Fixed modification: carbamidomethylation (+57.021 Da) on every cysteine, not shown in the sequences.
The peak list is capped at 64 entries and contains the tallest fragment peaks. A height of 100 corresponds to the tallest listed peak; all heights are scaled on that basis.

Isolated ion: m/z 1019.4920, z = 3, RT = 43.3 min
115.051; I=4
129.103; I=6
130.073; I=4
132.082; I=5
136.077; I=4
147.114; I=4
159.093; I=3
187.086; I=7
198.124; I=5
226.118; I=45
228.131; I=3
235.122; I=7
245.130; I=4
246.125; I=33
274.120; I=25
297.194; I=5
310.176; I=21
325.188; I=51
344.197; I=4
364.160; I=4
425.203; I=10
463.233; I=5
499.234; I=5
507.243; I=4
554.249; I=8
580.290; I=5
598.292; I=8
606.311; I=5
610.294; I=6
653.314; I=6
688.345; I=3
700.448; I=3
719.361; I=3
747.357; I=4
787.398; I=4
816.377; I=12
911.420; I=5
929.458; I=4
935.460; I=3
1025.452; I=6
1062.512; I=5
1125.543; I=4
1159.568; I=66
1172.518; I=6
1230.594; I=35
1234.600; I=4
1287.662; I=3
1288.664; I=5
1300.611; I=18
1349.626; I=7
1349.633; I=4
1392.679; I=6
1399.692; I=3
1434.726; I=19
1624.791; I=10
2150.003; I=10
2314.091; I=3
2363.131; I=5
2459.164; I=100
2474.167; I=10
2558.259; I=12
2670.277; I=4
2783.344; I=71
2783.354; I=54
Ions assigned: 147.114 y(1), 310.176 y(2), 425.203 y(3), 554.249 y(4), 653.314 y(5), 816.377 y(6), 1062.512 y(8), 1159.568 y(9), 580.290 y(9)(2+), 1287.662 y(10), 1434.726 y(11), 2459.164 y(19), 2558.259 y(20), 2783.354 y(22), 274.120 b(2), 499.234 b(4), 598.292 b(5), 129.103 y(1)-18, 246.125 a(2), 198.124 internal-PQ-28, 226.118 internal-PQ, 245.130 internal-PF, 325.188 internal-PQV, 344.197 internal-PFV, 364.160 internal-PHE, 463.233 internal-VPHE, 610.294 internal-PHEVF, 688.345 internal-PQVPHE, 747.357 internal-PHEVFH, 136.077 immonium Y, 159.093 immonium W, 1288.664 y(10) 13C
What it could be:
* SWPQVPHEVFHYDFKPFVYVEDYK (98%)
PTMs: none | Elemental formula: C150H198N32O38 | Calculated mass: 3055.4545 Da | Error: -0.1 ppm | Matched intensity: 67% | Backbone bonds with an ion: 13 of 23 | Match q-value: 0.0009 | Taxon: Ornithodoros moubata | Residues the ladder does not order: S1-W2, P3-Q4, P6-D13, F17-V18

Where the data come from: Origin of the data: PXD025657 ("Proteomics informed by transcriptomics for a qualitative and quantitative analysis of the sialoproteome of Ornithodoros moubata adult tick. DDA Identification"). Sampled organism(s): Ornithodoros moubata. Sample conditions: material: saliva; time: adult. Cleaved with trypsin. MS used: TripleTOF 6600.